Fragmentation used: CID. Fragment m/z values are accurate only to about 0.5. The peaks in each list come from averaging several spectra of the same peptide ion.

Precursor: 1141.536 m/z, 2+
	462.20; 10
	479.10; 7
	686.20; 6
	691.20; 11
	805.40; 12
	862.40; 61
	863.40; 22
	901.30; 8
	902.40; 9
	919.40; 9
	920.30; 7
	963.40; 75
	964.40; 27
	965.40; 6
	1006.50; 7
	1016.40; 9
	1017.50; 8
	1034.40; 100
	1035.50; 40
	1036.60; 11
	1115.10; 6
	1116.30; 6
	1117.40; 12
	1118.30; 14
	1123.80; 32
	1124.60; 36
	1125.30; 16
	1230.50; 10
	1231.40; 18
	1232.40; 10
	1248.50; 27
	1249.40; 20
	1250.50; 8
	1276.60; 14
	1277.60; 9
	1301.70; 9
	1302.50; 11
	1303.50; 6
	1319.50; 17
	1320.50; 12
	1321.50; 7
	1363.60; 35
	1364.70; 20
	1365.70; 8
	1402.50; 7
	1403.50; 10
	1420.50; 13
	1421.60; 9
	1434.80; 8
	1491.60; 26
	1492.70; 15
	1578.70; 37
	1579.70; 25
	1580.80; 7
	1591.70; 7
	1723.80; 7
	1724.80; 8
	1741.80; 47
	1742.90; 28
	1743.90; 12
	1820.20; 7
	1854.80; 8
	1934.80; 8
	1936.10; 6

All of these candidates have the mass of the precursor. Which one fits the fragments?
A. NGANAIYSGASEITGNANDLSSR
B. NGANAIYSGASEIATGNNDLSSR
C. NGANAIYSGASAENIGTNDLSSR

B, which is NGANAIYSGASEIATGNNDLSSR.

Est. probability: 99%
Annotated peaks:
462.20: y4
686.20: b7-H2O
691.20: y6
805.40: y7
862.40: y8
863.40: y8 iso1
901.30: b10-H2O
902.40: b10-NH3
919.40: b10
963.40: y9
964.40: y9 iso1
1006.50: b11
1016.40: y10-H2O
1034.40: y10
1035.50: y10 iso1
1117.40: b12-H2O
1230.50: b13-H2O
1248.50: b13
1249.40: b13 iso1
1276.60: y12
1277.60: y12 iso1
1301.70: b14-H2O
1302.50: b14-NH3
1303.50: b14-NH3 iso1
1319.50: b14
1320.50: b14 iso1
1363.60: y13
1364.70: y13 iso1
1402.50: b15-H2O
1420.50: b15
1421.60: b15 iso1
1434.80: y14
1491.60: y15
1492.70: y15 iso1
1578.70: y16
1579.70: y16 iso1
1591.70: b17
1723.80: y17-H2O
1724.80: y17-NH3
1741.80: y17
1742.90: y17 iso1
1854.80: y18